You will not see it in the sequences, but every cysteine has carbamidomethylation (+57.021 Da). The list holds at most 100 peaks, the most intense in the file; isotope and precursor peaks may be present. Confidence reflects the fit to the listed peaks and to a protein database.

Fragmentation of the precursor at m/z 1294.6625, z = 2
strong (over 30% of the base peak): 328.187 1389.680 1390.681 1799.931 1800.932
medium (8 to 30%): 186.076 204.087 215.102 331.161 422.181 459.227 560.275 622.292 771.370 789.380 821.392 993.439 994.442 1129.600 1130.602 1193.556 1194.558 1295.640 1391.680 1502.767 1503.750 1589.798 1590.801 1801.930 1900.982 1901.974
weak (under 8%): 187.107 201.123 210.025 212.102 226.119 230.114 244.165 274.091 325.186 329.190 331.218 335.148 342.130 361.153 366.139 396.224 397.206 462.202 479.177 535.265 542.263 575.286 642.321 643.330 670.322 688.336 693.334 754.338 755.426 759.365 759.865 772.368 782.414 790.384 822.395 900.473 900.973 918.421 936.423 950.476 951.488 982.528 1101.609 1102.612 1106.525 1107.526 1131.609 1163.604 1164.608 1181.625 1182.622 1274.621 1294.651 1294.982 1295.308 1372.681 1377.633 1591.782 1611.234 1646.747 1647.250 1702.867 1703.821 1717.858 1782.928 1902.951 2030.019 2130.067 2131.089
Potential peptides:
* DVLMTQTPLSLPVSLGDQASISCR [fair, 70%]
* DIVMTQTPLSLPVSLGDQASISCR [speculative, 30%]
Fragment assignments (first sequence):
187.107  a2
201.123  internal LS
212.102  internal TQ-H2O
215.102  b2
230.114  internal TQ
328.187  b3
329.190  b3 iso1
331.161  internal TQT
335.148  y2
361.153  internal MTQ
422.181  y3
459.227  b4
462.202  internal MTQT
535.265  y4
542.263  b5-H2O
560.275  b5
622.292  y5
670.322  b6-H2O
688.336  b6
693.334  y6
771.370  b7-H2O
772.368  b7-H2O iso1
789.380  b7
790.384  b7 iso1
821.392  y7
822.395  y7 iso1
900.473  y17^2+
900.973  y17^2+ iso1
936.423  y8
993.439  y9
994.442  y9 iso1
1106.525  y10
1107.526  y10 iso1
1181.625  b11-H2O
1182.622  b11-H2O iso1
1193.556  y11
1194.558  y11 iso1
1274.621  y12-H2O
1294.651  prec^2+
1389.680  y13
1390.681  y13 iso1
1391.680  y13 iso2
1502.767  y14
1589.798  y15
1590.801  y15 iso1
1702.867  y16
1799.931  y17
1800.932  y17 iso1
1801.930  y17 iso2
1900.982  y18
1901.974  y18 iso1
2130.067  y20

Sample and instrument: The study's record names Homo sapiens and Mus musculus. Protease used: trypsin. Acquired on Q Exactive.